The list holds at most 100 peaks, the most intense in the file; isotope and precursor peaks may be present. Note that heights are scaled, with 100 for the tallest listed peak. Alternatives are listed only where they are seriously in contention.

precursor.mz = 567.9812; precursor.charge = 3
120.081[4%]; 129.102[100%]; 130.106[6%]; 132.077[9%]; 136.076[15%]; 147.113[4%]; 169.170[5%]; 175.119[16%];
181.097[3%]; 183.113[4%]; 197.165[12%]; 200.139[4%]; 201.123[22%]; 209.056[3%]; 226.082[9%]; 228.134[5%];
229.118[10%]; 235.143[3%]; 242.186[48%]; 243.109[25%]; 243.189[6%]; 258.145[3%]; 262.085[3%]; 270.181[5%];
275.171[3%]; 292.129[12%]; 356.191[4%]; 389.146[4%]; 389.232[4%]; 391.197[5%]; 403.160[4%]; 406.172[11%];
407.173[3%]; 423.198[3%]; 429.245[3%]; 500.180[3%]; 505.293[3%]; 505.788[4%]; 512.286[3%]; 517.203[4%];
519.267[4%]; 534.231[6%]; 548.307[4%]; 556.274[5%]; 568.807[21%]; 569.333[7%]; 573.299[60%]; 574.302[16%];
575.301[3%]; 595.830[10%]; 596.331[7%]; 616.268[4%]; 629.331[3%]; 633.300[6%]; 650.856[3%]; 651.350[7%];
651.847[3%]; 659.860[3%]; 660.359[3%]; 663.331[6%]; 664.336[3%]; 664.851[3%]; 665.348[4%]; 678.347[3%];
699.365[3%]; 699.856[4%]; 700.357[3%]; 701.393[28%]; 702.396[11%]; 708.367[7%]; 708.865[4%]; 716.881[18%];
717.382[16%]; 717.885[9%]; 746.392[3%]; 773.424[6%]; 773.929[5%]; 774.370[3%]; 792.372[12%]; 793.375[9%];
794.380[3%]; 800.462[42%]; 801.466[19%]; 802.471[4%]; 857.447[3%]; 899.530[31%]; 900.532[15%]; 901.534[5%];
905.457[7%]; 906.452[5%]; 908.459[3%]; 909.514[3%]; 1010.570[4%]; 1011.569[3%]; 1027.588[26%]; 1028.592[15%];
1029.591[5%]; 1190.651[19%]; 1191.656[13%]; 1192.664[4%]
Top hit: [Carbamidomethyl]-VINQYQVVKPTAER - highly likely
Mods: carbamidomethylation on the N-terminus
Elemental formula: C75H124N22O23
Error: +0.5 ppm
Species: Homo sapiens
Order not fixed by the main ion series: P10-E13
Peaks accounted for: 175.119 (y1), 573.299 (y5), 701.393 (y6), 800.462 (y7), 899.530 (y8), 1027.588 (y9), 1190.651 (y10), 595.830 (y10^2), 659.860 (y11^2), 716.881 (y12^2), 773.424 (y13^2), 270.181 (b2), 512.286 (b4), 556.274 (y5-NH3), 1010.570 (y9-NH3), 505.293 (y9-H2O^2), 505.788 (y9-NH3^2), 650.856 (y11-H2O^2), 651.350 (y11-NH3^2), 708.367 (y12-NH3^2), 129.102 (a1), 242.186 (a2), 200.139 (int(IN-CO)), 228.134 (int(IN)), 243.109 (int(NQ)), 292.129 (int(QY)), 356.191 (int(INQ)), 391.197 (int(YQV)), 406.172 (int(NQY)), 534.231 (int(NQYQ)), 136.076 (imm. Y), 130.106 (a1 13C), 243.189 (a2 13C), 407.173 (int(NQY) 13C), 574.302 (y5 13C), 575.301 (y5 13C2), 596.331 (y10^2 13C), 651.847 (y11-NH3^2 13C), 660.359 (y11^2 13C), 702.396 (y6 13C), 708.865 (y12-NH3^2 13C), 717.382 (y12^2 13C), 717.885 (y12^2 13C2), 773.929 (y13^2 13C), 801.466 (y7 13C), 802.471 (y7 13C2), 900.532 (y8 13C), 901.534 (y8 13C2), 1011.569 (y9-NH3 13C), 1028.592 (y9 13C), 1029.591 (y9 13C2), 1191.656 (y10 13C), 1192.664 (y10 13C2)

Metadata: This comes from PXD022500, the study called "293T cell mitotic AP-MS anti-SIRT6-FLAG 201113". Material from Homo sapiens was analysed. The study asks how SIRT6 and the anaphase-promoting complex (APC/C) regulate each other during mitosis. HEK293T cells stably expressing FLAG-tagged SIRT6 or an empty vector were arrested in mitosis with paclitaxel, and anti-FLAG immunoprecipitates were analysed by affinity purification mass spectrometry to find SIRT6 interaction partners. Sample conditions: strain: HEK293T; material: cells; treatment: paclitaxel (mitotic arrest); time: mitosis; medium: DMEM with 10% fetal bovine serum; extract: anti-FLAG immunoprecipitation, in-gel digest. For digestion, trypsin was used. The fragmentation method was HCD, and the measurements were made on Q Exactive HF.